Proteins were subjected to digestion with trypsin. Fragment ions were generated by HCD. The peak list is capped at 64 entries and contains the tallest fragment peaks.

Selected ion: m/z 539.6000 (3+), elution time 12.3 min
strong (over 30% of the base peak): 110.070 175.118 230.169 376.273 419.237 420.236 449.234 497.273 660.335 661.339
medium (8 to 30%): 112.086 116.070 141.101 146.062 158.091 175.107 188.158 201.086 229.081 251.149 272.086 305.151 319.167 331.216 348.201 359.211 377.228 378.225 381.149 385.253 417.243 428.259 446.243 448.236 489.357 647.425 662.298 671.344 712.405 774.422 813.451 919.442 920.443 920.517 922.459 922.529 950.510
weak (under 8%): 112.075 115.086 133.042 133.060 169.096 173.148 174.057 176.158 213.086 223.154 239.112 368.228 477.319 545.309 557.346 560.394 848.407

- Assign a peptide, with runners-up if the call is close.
  [Acetyl]-MDQHLHTAQQPLR (0.99)

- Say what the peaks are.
  110.070 (imm(H)), 112.086 (imm(R-NH3)), 146.062 (a1), 158.091 (y1-NH3), 174.057 (b1), 175.118 (y1), 368.228 (y3-NH3), 381.149 (internal-DQH), 385.253 (y3), 712.405 (y6), 813.451 (y7), 950.510 (y8)